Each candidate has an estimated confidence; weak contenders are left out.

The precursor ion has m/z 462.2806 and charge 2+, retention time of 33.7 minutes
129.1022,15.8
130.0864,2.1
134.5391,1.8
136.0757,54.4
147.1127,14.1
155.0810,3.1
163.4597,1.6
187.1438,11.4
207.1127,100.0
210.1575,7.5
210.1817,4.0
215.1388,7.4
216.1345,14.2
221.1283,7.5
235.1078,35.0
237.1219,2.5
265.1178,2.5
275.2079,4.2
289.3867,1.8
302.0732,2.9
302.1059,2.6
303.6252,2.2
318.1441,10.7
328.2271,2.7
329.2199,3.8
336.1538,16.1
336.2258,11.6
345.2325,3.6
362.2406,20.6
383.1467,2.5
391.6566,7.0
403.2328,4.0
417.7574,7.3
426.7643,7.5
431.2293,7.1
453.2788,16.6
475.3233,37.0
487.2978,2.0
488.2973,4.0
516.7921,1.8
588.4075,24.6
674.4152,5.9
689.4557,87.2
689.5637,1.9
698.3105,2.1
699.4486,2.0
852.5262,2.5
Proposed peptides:
1) AYTIISKK | 99%
Modified residues: none
Formula: C43H74N10O12
Precursor error: -2.3 ppm
Share of listed intensity explained: 88%
Backbone bonds with an ion: 7 of 7
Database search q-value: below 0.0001
Organism: Liquorilactobacillus hordei
Neutral mass: 922.547 Da
Residues whose order the peaks leave open: none
Fragment matches: 147.1127 y1, 275.2079 y2, 362.2406 y3, 475.3233 y4, 588.4075 y5, 689.4557 y6, 345.2325 y6++, 852.5262 y7, 426.7643 y7++, 235.1078 b2, 336.1538 b3, 129.1022 y1-H2O, 130.0864 y1-NH3, 336.2258 y6-H2O++, 417.7574 y7-H2O++, 318.1441 b3-H2O, 431.2293 b4-H2O, 207.1127 a2, 453.2788 precursor-H2O++, 187.1438 internal TI-CO, 215.1388 internal TI, 216.1345 internal SK, 237.1219 internal YT-CO, 265.1178 internal YT, 329.2199 internal ISK, 136.0757 imm Y

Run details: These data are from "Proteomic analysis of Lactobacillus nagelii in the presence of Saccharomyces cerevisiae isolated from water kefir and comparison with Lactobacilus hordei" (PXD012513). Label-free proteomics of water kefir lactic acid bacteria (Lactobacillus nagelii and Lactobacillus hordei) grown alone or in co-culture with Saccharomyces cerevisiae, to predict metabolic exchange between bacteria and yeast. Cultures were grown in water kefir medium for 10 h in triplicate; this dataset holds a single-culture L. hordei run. The protease used was trypsin. Instrument and fragmentation method: Q Exactive HF, HCD.